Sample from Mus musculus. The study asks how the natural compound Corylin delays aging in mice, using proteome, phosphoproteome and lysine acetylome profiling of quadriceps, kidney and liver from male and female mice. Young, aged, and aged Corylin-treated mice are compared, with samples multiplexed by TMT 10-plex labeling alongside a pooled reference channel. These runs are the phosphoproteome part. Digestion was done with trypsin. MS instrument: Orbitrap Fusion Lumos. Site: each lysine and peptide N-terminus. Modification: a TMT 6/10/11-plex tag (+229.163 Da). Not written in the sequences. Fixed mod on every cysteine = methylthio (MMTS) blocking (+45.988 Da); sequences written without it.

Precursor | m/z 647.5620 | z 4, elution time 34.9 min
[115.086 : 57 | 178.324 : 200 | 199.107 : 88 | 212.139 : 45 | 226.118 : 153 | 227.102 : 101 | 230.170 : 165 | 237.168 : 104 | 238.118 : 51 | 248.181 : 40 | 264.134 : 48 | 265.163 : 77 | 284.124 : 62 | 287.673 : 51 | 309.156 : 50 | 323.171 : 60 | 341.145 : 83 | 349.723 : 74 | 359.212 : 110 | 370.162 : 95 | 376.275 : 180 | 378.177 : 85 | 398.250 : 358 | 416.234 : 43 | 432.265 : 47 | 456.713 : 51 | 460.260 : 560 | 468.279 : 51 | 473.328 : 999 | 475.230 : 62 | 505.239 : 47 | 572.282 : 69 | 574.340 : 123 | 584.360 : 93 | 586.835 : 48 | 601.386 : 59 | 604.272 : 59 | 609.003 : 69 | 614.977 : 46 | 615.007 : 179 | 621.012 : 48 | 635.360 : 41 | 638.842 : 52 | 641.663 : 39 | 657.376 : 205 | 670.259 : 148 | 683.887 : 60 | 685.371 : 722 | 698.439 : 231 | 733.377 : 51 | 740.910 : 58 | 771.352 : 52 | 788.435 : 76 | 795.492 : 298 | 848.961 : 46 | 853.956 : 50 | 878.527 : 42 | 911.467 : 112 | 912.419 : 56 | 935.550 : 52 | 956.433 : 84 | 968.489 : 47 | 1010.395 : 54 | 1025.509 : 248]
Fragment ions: y1 +K = 376.275, y2 +P = 473.328, y2²⁺ = 237.168, y3 +Q = 601.386, y4 +P = 698.439, y4²⁺ = 349.723, y5 +P = 795.492, y5²⁺ = 398.250, b1 +E = 359.212, b2 +T = 460.260, b4 +PQ = 685.371, b6 +PE = 911.467, b7 +G = 968.489, b8 +G = 1025.509, y3-NH3 = 584.360, y6-H3PO4 = 878.527, y7-H3PO4 = 935.550, y7-H3PO4²⁺ = 468.279, a2 = 432.265, a4 = 657.376, internal-TP = 199.107, internal-PQ = 226.118, internal-PE = 227.102, internal-PEG = 284.124, internal-GGPP = 309.156, internal-PQP = 323.171, internal-PEGG = 341.145, cleaved tag = 230.170
Best match: ETPQPEGGPPS(+79.97)PAGT(+79.97)PPQPK, probability 0.99
Formula: C102[13C]8H175N25[15N]2O40P2; Theoretical neutral mass: 2586.2174 Da; Bonds covered: 11 of 19; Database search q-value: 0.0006